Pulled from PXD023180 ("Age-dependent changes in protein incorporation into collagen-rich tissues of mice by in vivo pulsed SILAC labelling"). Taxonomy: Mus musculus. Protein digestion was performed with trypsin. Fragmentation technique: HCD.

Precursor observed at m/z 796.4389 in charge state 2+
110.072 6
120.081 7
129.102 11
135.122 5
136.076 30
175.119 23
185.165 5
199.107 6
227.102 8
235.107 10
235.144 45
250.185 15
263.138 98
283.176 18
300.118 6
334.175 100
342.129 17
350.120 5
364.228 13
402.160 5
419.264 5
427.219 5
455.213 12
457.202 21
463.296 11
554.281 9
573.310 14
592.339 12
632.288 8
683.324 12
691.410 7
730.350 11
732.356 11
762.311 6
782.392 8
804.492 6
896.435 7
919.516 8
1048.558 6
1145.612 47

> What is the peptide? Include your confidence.
VYALPEDLVEVNPK(+6.02)
Confidence: 99%

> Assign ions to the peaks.
135.122 = y1-18, 136.076 = imm(Y), 199.107 = int(PE-28), 227.102 = int(PE), 235.107 = int(YA), 235.144 = a2, 250.185 = y2, 263.138 = b2, 334.175 = b3, 342.129 = int(PED), 364.228 = y3, 455.213 = int(LPED), 463.296 = y4, 554.281 = int(PEDLV), 573.310 = y10^2+, 592.339 = y5, 683.324 = int(PEDLVE), 691.410 = y6, 804.492 = y7, 919.516 = y8, 1048.558 = y9, 1145.612 = y10